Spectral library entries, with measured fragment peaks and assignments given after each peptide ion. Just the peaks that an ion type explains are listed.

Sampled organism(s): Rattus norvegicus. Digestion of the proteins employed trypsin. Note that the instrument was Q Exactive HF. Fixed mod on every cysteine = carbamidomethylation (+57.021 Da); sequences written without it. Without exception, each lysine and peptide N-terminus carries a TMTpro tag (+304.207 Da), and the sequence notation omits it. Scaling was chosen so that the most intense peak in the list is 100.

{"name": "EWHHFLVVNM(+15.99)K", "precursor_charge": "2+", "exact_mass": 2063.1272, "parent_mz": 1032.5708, "mzs": [2064.134, 1566.878, 1549.825, 1466.786, 1438.791, 1380.808, 1352.743, 1324.750, 1307.749, 1253.675, 1243.748, 1225.679, 1170.687, 1154.605, 1126.613, 1106.689, 1041.522, 1023.618, 1013.525, 959.620, 910.534, 894.453, 866.458, 846.536, 811.466, 757.395, 747.468, 729.400, 712.398, 648.400, 620.336, 598.355, 592.342, 534.357, 451.320, 434.257, 406.262, 305.214, 110.071], "intensities": [80, 17, 13, 25, 11, 20, 50, 9, 19, 80, 50, 21, 16, 74, 17, 40, 83, 8, 25, 30, 12, 86, 42, 26, 21, 100, 41, 46, 25, 44, 46, 8, 17, 20, 26, 53, 7, 16, 6], "assignment": ["precursor", "y10-CH4SO", "b10-CH4SO", "b9", "a9", "y9-CH4SO", "b8", "a8", "y8", "b7", "y8-CH4SO", "a7", "y7", "b6", "a6", "y7-CH4SO", "b5", "y6", "a5", "y6-CH4SO", "y5", "b4", "a4", "y5-CH4SO", "y4", "b3", "y4-CH4SO", "a3", "y3", "y3-CH4SO", "b2", "y2", "a2", "y2-CH4SO", "y1", "b1", "a1", "intact tag", "imm(H)"]}
Estimated confidence: 99%

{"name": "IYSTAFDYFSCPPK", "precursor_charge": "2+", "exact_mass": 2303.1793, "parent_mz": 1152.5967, "mzs": [2304.188, 1886.893, 1723.832, 1659.769, 1641.757, 1636.799, 1631.773, 1535.755, 1499.742, 1481.730, 1464.719, 1412.707, 1384.711, 1317.647, 1265.639, 1237.645, 1202.620, 1102.575, 1039.555, 987.547, 959.552, 892.488, 840.479, 822.469, 812.484, 805.456, 788.431, 769.442, 751.431, 741.445, 668.393, 650.383, 645.426, 640.400, 627.415, 581.362, 553.367, 548.373, 451.320, 418.299, 390.304, 305.215, 136.076, 120.081], "intensities": [23, 2, 2, 6, 7, 1, 6, 2, 7, 4, 4, 12, 3, 4, 18, 5, 9, 37, 9, 10, 3, 11, 19, 5, 2, 16, 2, 13, 5, 2, 9, 1, 100, 2, 3, 14, 2, 19, 23, 29, 11, 11, 4, 3], "assignment": ["precursor", "y13", "y12", "b11", "b11-H2O", "y11", "a11", "y10", "b10", "b10-H2O", "y9", "b9", "a9", "y8", "b8", "a8", "y7", "b7", "y6", "b6", "a6", "y5", "b5", "b5-H2O", "a5", "y4", "y4-NH3", "b4", "b4-H2O", "a4", "b3", "b3-H2O", "y3", "a3", "y3-H2O", "b2", "a2", "y2", "y1", "b1", "a1", "intact tag", "imm(Y)", "imm(F)"]}
Estimated confidence: 99%